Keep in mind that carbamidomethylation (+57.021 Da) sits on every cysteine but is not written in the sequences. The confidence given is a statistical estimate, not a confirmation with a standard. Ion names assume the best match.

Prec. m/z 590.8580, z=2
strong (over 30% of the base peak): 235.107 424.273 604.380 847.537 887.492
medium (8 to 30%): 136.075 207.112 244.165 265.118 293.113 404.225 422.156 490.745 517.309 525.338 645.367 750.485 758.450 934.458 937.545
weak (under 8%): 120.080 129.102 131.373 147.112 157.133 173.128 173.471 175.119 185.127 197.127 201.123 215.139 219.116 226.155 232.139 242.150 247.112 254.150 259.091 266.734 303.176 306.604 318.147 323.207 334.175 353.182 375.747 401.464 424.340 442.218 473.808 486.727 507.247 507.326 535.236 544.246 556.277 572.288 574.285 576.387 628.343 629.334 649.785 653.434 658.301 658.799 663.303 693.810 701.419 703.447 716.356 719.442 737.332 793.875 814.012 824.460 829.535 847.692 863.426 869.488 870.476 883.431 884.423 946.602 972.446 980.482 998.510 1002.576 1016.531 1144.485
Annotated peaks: 147.112 = y1, 244.165 = y2, 525.338 = y5, 653.434 = y6, 750.485 = y7, 375.747 = y7++, 847.537 = y8, 424.273 = y8++, 946.602 = y9, 473.808 = y9++, 235.107 = b2, 334.175 = b3, 824.460 = b8, 937.545 = b9, 129.102 = y1-H2O, 226.155 = y2-H2O, 404.225 = b8-NH3++, 207.112 = a2, 157.133 = int. AL-CO, 185.127 = int. AL, 197.127 = int. VP, 323.207 = int. PPK, 507.326 = int. PKPAL, 604.380 = int. PPKPAL, 120.080 = Imm-F
Proposed sequence: SFVPPKPALPK
P(correct): 0.99
Mods: none; Elemental formula: C58H93N13O13; Calculated monoisotopic mass: 1179.7016 Da; Precursor error: -0.1 ppm; Matched intensity: 54%; Bond coverage: 8 of 10; Neutral mass: 1179.701 Da; Order taken from the database: S1-F2, P7-A8
Looks chimeric with: YEELQITAGR (2+), giving 175.119 = y1, 232.139 = y2, 293.113 = b2, 303.176 = y3, 422.156 = b3, 517.309 = y5, 535.236 = b4, 645.367 = y6, 758.450 = y7, 887.492 = y8, 1016.531 = y9

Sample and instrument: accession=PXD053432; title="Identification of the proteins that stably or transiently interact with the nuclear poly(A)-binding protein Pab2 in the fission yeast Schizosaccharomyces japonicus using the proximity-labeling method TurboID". Organism of origin: Schizosaccharomyces japonicus. The study asks which proteins stably or transiently associate with the nuclear poly(A)-binding protein Pab2 in fission yeast Schizosaccharomyces japonicus, as part of work on Pab2's role in centromeric heterochromatin. Biotinylated proteins from a strain expressing Pab2-TurboID were compared with those from the untagged parental strain. The enzyme used for digestion was trypsin. How were the spectra acquired? On Orbitrap Fusion, using HCD.